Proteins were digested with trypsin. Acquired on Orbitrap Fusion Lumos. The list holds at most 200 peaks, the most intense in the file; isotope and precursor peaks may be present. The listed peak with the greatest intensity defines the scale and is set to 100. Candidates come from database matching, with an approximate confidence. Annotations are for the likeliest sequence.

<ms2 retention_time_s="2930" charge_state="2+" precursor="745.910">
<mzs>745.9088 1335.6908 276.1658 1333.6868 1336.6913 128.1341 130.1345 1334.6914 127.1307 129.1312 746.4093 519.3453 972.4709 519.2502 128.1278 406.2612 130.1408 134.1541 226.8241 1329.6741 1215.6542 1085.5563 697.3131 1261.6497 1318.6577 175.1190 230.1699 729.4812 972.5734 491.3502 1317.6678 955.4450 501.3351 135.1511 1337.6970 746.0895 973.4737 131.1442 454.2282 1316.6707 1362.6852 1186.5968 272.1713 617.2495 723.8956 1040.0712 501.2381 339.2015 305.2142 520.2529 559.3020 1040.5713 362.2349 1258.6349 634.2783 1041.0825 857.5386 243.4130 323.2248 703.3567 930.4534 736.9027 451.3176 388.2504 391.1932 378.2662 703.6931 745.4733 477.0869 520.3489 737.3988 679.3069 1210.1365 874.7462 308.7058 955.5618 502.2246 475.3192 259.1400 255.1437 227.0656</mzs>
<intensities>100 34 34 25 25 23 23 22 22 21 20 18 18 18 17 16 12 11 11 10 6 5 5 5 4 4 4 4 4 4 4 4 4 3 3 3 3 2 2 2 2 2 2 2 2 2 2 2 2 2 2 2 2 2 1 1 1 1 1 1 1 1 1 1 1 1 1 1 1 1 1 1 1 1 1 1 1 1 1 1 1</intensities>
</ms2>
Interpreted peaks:
175.1190: y1
276.1658: y2
391.1932: y3
519.2502: y4
634.2783: y5
972.4709: y8
1085.5563: y9
406.2612: b1
519.3453: b2
729.4812: b4
857.5386: b5
972.5734: b6
1215.6542: b8
259.1400: y2-NH3
501.2381: y4-H2O
502.2246: y4-NH3
617.2495: y5-NH3
955.4450: y8-NH3
501.3351: b2-H2O
378.2662: a1
491.3502: a2
736.9027: precursor-H2O++
745.9088: precursor++
339.2015: internal-PLQ
454.2282: internal-PLQD
697.3131: internal-PLQDQD
305.2142: tag ion
127.1307: tag reporter
128.1278: tag reporter
128.1341: tag reporter
129.1312: tag reporter
130.1345: tag reporter
130.1408: tag reporter
131.1442: tag reporter
134.1541: tag reporter
135.1511: tag reporter
520.2529: y4 isotope
520.3489: b2 isotope
737.3988: precursor-H2O++ isotope
746.4093: precursor++ isotope
973.4737: y8 isotope
Candidate: [TMTpro]-TIPLQDQDTR
ID confidence: 0.99
Close rivals: nothing close
Modifications: a TMTpro tag on the N-terminus; Share of listed intensity explained: 69%; Backbone bonds with an ion: 8 of 9; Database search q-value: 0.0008; Observed mass: 1489.805 Da; Order not shown by the fragments: P3-L4